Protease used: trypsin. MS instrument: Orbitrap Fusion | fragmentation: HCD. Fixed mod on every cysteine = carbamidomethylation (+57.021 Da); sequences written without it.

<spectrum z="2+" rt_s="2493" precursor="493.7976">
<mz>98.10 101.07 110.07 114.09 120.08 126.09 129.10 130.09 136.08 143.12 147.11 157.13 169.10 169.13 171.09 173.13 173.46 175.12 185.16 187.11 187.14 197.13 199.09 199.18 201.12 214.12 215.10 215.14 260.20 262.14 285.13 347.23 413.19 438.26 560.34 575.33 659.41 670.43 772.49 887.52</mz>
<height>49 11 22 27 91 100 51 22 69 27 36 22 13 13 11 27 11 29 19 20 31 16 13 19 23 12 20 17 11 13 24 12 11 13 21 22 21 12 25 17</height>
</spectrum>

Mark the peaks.
y1-H2O = 129.10, y1-NH3 = 130.09, y1 = 147.11, a2 = 187.11, b2 = 215.10, y4-NH3(2+) = 215.14, y2 = 260.20, y3 = 347.23, y5 = 560.34, y6 = 659.41, y7 = 772.49, y8 = 887.52

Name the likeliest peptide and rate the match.
VDLVNVSLK
Conf.: 0.99